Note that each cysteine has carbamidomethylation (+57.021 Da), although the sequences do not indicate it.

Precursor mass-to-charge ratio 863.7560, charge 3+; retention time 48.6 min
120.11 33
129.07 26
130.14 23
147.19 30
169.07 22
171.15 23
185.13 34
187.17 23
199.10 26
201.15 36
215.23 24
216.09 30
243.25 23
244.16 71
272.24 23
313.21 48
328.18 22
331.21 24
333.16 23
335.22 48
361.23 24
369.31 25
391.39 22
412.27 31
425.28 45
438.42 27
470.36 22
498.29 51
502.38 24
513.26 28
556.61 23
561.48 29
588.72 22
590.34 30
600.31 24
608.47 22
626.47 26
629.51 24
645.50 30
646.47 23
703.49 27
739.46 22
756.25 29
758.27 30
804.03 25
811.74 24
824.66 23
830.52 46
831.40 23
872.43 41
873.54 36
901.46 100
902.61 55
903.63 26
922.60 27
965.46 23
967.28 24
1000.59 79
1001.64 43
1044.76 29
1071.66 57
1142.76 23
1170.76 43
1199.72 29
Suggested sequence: NESVTILTATSGDTGAAVANAFYGMK (0.90)
Mods: none | Calculated mass: 2588.2428 Da | Mass error: +1.3 ppm | Bond coverage: 11 of 25 | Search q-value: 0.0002 | Protein: Threonine synthase (thrC, P57289) | Order taken from the database: N1-E2, V4-T14, N20-F22, G24-M25
Ions assigned:
| m/z | ion |
|---|---|
| 120.11 | imm. F |
| 147.19 | y1+ |
| 244.16 | b2+ |
| 313.21 | b3-H2O+ |
| 331.21 | b3+ |
| 335.22 | y3+ |
| 412.27 | b4-H2O+ |
| 498.29 | y4+ |
| 513.26 | b5-H2O+ |
| 626.47 | b6-H2O+ |
| 645.50 | b13++ or y5+ |
| 739.46 | b7-H2O+ |
| 830.52 | y7+ |
| 831.40 | y7+ iso1 |
| 901.46 | y8+ |
| 902.61 | y8+ iso1 |
| 1000.59 | y9+ |
| 1001.64 | y9+ iso1 |
| 1071.66 | y10+ |
| 1142.76 | y11+ |
| 1199.72 | y12+ |

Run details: In terms of species, the sample is from Buchnera aphidicola str. APS (Acyrthosiphon pisum). Tests a procedure to isolate flagellum basal body complexes from the membrane of the aphid endosymbiont Buchnera aphidicola. Samples were taken at five successive purification steps (lysate, pH 10, first spin, third spin, final pellet) and analysed by proteomics to follow the enrichment of flagellum-related proteins. Conditions of this sample: strain: APS (symbiont of Acyrthosiphon pisum); material: Buchnera cells isolated from pea aphids; host: Acyrthosiphon pisum line LSR1, 4th instar. The protease here was trypsin. The instrument was Orbitrap Fusion. Low-resolution MS/MS; allow 0.5 m/z on fragment masses.